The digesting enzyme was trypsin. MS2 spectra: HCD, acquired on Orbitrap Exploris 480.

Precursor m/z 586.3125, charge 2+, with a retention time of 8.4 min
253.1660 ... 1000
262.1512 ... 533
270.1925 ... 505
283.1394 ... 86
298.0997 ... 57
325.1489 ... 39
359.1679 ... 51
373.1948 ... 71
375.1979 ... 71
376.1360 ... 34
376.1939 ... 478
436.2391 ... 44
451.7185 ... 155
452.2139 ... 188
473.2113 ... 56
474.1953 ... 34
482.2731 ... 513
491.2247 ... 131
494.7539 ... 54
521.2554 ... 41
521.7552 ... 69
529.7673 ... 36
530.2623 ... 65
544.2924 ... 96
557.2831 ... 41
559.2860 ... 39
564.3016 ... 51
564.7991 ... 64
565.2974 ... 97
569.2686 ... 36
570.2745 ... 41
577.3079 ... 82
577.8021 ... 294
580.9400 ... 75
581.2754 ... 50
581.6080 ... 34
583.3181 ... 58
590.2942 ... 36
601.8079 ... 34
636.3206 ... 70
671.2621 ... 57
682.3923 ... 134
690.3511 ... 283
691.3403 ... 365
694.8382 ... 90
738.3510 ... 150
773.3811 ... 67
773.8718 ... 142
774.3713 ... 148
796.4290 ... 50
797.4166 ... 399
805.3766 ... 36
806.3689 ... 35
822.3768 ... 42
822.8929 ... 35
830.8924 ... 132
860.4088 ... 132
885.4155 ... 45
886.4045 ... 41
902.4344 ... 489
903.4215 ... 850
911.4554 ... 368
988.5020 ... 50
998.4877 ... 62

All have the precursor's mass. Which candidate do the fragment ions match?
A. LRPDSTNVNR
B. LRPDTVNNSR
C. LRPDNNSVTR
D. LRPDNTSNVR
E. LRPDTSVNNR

Candidate B, LRPDTVNNSR. Matched b and y fragment ions: 7 for A, 12 for B, 7 for C, 7 for D and 8 for E.

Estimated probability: 0.99
Explained peaks: 253.1660 (b2-NH3), 262.1512 (y2), 270.1925 (b2), 359.1679 (y3-NH3), 376.1939 (y3), 451.7185 (y8++), 473.2113 (y4-NH3), 482.2731 (b4), 521.2554 (y9-NH3++), 529.7673 (y9++), 577.3079 (parent-H2O++), 577.8021 (parent-NH3++), 583.3181 (b5), 682.3923 (b6), 690.3511 (y6), 796.4290 (b7), 805.3766 (y7), 885.4155 (y8-NH3), 902.4344 (y8)